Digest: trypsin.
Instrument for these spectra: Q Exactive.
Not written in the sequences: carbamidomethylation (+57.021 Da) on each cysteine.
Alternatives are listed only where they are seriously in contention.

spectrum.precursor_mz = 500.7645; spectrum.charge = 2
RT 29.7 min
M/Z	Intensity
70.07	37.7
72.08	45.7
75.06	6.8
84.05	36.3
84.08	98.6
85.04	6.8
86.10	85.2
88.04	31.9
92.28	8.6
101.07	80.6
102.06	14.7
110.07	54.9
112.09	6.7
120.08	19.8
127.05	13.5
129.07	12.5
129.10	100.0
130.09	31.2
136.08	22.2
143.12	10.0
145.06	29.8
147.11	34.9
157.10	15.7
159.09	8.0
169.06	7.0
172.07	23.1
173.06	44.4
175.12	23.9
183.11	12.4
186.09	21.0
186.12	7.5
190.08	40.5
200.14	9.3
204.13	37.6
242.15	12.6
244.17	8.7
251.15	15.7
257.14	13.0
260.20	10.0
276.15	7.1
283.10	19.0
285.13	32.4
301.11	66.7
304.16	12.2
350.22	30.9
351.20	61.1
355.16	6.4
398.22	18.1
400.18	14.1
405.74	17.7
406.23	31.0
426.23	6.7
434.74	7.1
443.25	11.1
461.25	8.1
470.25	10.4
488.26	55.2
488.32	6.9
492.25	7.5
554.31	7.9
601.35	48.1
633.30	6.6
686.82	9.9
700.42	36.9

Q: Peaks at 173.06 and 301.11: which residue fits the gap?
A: A difference of 128.05 is observed; it matches glutamine (Q), residue mass 128.06.

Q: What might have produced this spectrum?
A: DGQVLHFGK
Chance of being right: 99%

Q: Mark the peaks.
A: imm V at 72.08, imm Q-NH3 at 84.05, imm K-NH3 at 84.08, imm L/I at 86.10, a1 at 88.04, imm Q at 101.07, imm H at 110.07, imm F at 120.08, y1-H2O at 129.10, y1-NH3 at 130.09, a2 at 145.06, y1 at 147.11, b2 at 173.06, internal GQ at 186.09, y2-H2O at 186.12, y2 at 204.13, internal LH at 251.15, internal HF-CO at 257.14, b3-H2O at 283.10, internal HF at 285.13, b3 at 301.11, internal VLH at 350.22, y3 at 351.20, internal LHF at 398.22, b4 at 400.18, y7-NH3(2+) at 406.23, y8-NH3(2+) at 434.74, y8(2+) at 443.25, y4-H2O at 470.25, y4 at 488.26, precursor-NH3(2+) at 492.25, y5 at 601.35, b6-NH3 at 633.30, y6 at 700.42

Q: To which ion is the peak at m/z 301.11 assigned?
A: The ion b3 accounts for m/z 301.11: the first 3 residues (DGQ), charge 1+.

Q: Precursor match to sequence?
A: The calculated m/z equals 500.7642; accordingly, the error equals +0.7 ppm.